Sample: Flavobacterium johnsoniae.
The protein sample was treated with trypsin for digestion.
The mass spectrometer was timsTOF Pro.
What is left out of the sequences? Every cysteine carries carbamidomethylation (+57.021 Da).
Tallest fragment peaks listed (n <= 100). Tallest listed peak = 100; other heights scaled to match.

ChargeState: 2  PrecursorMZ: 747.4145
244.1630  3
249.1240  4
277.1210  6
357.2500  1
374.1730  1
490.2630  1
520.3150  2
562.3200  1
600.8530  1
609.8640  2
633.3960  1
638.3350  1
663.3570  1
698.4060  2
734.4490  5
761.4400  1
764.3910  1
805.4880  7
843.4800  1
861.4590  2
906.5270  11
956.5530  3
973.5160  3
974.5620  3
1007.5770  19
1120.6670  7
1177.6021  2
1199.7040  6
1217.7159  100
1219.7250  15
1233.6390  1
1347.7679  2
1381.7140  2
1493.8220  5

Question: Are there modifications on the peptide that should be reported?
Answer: No modifications to list.

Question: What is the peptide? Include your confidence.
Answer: {"FEPITTATLYLPK": "99%"}

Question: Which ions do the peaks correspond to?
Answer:
ion	m/z
y2	244.1630
a2	249.1240
b2	277.1210
y3	357.2500
b3	374.1730
y4	520.3150
y11-NH3^2	600.8530
y5	633.3960
y6	734.4490
y7	805.4880
y8	906.5270
y9	1007.5770
y10	1120.6670
y11-H2O	1199.7040
y11	1217.7159
parent	1493.8220

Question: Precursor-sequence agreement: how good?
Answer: The calculated value is m/z 747.4161, and the resulting error is -2.2 ppm.

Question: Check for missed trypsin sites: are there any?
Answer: No, none.